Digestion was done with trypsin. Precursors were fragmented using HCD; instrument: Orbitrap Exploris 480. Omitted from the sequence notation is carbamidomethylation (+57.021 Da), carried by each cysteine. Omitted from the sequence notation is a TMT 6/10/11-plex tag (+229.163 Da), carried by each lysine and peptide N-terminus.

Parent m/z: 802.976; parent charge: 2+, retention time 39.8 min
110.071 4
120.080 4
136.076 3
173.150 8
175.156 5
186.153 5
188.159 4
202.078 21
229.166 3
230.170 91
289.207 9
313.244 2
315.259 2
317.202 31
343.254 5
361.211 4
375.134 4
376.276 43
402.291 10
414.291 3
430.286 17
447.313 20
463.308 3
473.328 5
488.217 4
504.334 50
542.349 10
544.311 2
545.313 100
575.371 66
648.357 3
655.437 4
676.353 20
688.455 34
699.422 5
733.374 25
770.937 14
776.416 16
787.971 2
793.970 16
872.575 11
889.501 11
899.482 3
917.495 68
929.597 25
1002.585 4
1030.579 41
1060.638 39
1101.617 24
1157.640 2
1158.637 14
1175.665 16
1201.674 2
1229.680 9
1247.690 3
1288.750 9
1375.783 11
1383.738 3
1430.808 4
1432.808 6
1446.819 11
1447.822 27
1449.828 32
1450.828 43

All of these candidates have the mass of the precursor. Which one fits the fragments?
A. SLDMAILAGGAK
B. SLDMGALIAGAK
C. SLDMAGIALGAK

B, sequence SLDMGALIAGAK. Matched b and y fragment ions: 14 for A, 20 for B and 16 for C.

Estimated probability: 99%
Ions assigned:
376.276 → y1
447.313 → y2
504.334 → y3
575.371 → y4
688.455 → y5
872.575 → y7
929.597 → y8
1060.638 → y9
1175.665 → y10
1288.750 → y11
317.202 → b1
430.286 → b2
545.313 → b3
676.353 → b4
733.374 → b5
917.495 → b7
1030.579 → b8
1101.617 → b9
1158.637 → b10
1229.680 → b11
899.482 → b7-H2O
289.207 → a1
402.291 → a2
648.357 → a4
889.501 → a7
1002.585 → a8
1201.674 → a11
793.970 → p-H2O²⁺
375.134 → int(DMGA)
230.170 → tag ion